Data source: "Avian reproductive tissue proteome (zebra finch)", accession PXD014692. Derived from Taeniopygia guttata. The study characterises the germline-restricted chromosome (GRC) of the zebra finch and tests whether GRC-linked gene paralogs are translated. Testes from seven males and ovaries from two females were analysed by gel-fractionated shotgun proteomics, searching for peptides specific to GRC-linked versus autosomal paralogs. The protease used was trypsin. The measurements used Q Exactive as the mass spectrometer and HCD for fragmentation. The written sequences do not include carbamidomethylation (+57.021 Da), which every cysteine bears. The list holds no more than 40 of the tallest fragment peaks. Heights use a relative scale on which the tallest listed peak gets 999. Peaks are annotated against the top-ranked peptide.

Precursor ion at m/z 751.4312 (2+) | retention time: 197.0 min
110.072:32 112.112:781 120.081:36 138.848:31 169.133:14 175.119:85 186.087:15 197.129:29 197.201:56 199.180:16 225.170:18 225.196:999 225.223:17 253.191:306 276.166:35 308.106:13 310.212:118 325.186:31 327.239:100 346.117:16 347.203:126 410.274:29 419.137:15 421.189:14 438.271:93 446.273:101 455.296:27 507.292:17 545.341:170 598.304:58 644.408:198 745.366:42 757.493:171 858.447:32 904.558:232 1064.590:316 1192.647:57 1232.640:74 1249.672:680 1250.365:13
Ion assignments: y1 = 175.119, y2 = 276.166, y3 = 347.203, y4 = 446.273, y5 = 545.341, y6 = 644.408, y7 = 757.493, y8 = 904.558, y9 = 1064.590, y10 = 1192.647, y11 = 1249.672, b2 = 253.191, b3 = 310.212, b4 = 438.271, b5 = 598.304, b6 = 745.366, b7 = 858.447, y11-17 = 1232.640, a1 = 112.112, a2 = 225.196, a4 = 410.274, internal GQ = 186.087, internal CF = 308.106, internal GQC = 346.117, internal CFL = 421.189, immonium F = 120.081
Interpretation: [+26.0157]-LLGQCFLVVVATR (80%)